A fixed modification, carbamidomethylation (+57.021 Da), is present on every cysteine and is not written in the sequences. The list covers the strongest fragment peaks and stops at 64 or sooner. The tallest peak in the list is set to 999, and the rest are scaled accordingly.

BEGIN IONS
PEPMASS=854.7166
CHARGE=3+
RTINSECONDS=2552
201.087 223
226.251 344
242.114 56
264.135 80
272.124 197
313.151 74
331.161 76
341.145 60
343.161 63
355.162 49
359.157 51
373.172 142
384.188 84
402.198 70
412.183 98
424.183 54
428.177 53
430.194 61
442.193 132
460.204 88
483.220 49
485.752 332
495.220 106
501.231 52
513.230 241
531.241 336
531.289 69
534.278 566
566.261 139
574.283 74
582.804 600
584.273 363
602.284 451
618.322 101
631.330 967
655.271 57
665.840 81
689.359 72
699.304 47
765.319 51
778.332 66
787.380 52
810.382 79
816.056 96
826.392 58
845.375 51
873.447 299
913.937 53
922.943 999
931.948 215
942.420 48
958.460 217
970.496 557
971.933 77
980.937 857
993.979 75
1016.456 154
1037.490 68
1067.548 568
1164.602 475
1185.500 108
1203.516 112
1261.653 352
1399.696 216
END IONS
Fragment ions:
* 201.087 = b2
* 242.114 = int. SGP
* 272.124 = b3
* 313.151 = int. ASGP
* 331.161 = int. ATSA
* 343.161 = int. APSS
* 355.162 = b4-H2O
* 359.157 = int. PSSS
* 373.172 = b4
* 442.193 = b5-H2O
* 460.204 = b5
* 485.752 = y10^2
* 513.230 = b6-H2O
* 531.241 = b6
* 531.289 = y5
* 534.278 = y11^2
* 574.283 = a7
* 582.804 = y12^2
* 584.273 = b7-H2O
* 602.284 = b7
* 618.322 = y6
* 631.330 = y13^2
* 665.840 = y14-H3PO4^2
* 689.359 = y7
* 845.375 = y17^2
* 873.447 = y9
* 931.948 = y20-H3PO4^2
* 942.420 = b11-H2O
* 970.496 = y10
* 971.933 = y20-H2O^2
* 980.937 = y20^2
* 1016.456 = y21^2
* 1067.548 = y11
* 1164.602 = y12
* 1203.516 = b14-H3PO4
* 1261.653 = y13
Peptide candidates:
1. AEATSAAPSSSSSS(ph)PPPPPSASGPTTR (toss-up)
2. AEATSAAPSSSS(ph)SSPPPPPSASGPTTR (long shot)
3. AEATSAAPSSS(ph)SSSPPPPPSASGPTTR (long shot)
4. AEATSAAPSS(ph)SSSSPPPPPSASGPTTR (long shot)

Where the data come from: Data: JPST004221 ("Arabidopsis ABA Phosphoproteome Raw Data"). Sample organism: Arabidopsis thaliana. Recorded for this sample: strain: Col-0; genotype: wild type; material: shoot; treatment: abscisic acid (ABA); dose: 50 µM; time: 90 min; extract: phosphopeptide enrichment (HAMMOC). The protein sample was treated with trypsin for digestion. MS/MS on Q Exactive, fragmentation by HCD.